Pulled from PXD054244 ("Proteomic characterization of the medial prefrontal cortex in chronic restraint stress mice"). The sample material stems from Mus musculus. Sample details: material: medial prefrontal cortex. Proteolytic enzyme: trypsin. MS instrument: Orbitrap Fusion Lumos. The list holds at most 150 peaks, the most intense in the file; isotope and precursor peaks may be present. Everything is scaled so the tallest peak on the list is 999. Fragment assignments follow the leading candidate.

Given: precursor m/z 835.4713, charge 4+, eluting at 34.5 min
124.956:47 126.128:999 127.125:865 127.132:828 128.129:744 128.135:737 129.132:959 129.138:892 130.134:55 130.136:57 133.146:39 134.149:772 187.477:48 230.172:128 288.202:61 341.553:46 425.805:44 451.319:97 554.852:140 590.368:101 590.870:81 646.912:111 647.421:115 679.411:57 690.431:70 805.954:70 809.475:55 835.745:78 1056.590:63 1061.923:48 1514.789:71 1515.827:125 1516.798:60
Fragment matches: 126.128 = reporter | 127.125 = reporter | 127.132 = reporter | 128.129 = reporter | 128.135 = reporter | 129.132 = reporter | 129.138 = reporter | 130.134 = reporter | 130.136 = reporter | 133.146 = reporter | 134.149 = reporter | 425.805 = b2++ | 451.319 = y1+ | 554.852 = b4++ | 590.368 = b5++ | 590.870 = b5++ M+1 | 646.912 = b6++ | 679.411 = y7++ | 690.431 = b7++
First choice: [TMTpro]-K[TMTpro]LEEALSTEGAEDTGNSDK[TMTpro]K[TMTpro]
Confidence in the match: 0.90
Modifications: a TMTpro tag on the N-terminus, a TMTpro tag on K1, a TMTpro tag on K19 and a TMTpro tag on K20 | Mass error: +6.0 ppm | Explained intensity: 88% | Backbone bonds with an ion: 7 of 19 | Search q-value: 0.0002 | From protein: Protein phosphatase 1G (Ppm1g, Q61074) | Location: 518-537 | Order not fixed by the main ion series: K1-L2, T8-D13, T14-K19